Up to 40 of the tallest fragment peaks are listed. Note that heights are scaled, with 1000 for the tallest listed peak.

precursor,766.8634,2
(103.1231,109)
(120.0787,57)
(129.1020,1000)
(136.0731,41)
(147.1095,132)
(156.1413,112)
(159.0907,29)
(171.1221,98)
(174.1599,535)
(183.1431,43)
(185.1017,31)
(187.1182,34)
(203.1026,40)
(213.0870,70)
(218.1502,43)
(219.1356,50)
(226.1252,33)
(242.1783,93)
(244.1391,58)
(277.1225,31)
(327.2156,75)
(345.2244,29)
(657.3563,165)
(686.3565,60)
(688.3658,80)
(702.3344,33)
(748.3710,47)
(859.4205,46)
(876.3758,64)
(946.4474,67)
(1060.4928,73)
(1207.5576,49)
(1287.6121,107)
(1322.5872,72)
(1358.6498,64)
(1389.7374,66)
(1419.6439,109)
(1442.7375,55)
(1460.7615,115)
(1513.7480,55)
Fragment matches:
ion	m/z
imm(F)	120.0787
y1-18	129.1020
y2	218.1502
y6	657.3563
y8	859.4205
b8	876.3758
y9	946.4474
y10	1060.4928
y11	1207.5576
y12	1322.5872
y13	1419.6439
First choice: LPDFNSSDPNEVAK
Match probability: 0.99
PTMs: none
Chemical formula: C66H101N17O25
Monoisotopic mass: 1531.7155 Da
Share of listed intensity explained: 43%
Bonds covered: 8 of 13
Observed mass: 1531.712 Da
Stretches of unproven order: S7-D8, P9-V12, A13-K14

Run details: The proteins were cleaved with trypsin.